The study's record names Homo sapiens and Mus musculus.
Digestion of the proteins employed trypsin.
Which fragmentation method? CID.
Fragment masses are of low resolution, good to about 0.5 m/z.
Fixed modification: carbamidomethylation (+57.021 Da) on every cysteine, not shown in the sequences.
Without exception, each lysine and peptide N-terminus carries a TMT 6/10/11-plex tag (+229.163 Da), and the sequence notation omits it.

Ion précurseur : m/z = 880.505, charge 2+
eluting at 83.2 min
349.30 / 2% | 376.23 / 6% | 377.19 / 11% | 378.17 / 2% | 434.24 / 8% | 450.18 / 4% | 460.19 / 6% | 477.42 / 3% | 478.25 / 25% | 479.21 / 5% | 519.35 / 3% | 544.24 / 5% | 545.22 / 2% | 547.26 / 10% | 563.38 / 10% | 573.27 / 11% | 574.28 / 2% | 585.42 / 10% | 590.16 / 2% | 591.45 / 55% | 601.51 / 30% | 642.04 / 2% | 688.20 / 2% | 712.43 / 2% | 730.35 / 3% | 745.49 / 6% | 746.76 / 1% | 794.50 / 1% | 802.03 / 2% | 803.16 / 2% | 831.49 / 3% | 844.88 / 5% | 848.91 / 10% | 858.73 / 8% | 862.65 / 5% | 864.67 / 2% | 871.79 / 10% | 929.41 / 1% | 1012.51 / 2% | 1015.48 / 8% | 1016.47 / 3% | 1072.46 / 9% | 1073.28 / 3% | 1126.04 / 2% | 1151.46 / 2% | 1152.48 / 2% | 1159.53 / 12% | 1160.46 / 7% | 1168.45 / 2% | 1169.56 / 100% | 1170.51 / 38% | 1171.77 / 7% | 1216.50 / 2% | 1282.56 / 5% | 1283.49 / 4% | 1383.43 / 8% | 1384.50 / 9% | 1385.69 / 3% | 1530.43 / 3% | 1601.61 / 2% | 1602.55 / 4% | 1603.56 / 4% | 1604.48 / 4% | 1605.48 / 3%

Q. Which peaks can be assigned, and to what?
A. {"a1": 349.30, "y1": 376.23, "b1": 377.19, "b1 13C": 378.17, "a2": 450.18, "b2-H2O": 460.19, "b2": 478.25, "b2 13C": 479.21, "y3": 544.24, "y3 13C": 545.22, "a3": 563.38, "b3-H2O": 573.27, "b3-H2O 13C": 574.28, "y10²⁺": 585.42, "b3": 591.45, "y4": 601.51, "y5": 730.35, "b5": 745.49, "y6": 831.49, "b7": 929.41, "b8-H2O": 1012.51, "y8": 1015.48, "y8 13C": 1016.47, "y9": 1072.46, "y9 13C": 1073.28, "y10-H2O": 1151.46, "b9": 1159.53, "b9 13C": 1160.46, "y10": 1169.56, "y10 13C": 1170.51, "b10": 1216.50, "y11": 1282.56, "y11 13C": 1283.49, "b12": 1384.50, "b12 13C": 1385.69}

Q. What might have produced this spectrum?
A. FTLPGPSTEGPAK
Assignment confidence: 99%

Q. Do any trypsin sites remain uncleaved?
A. No, none.

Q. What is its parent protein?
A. Protein rogdi homolog (Rogdi, Q3TDK6, Mus musculus), residues 45 to 57.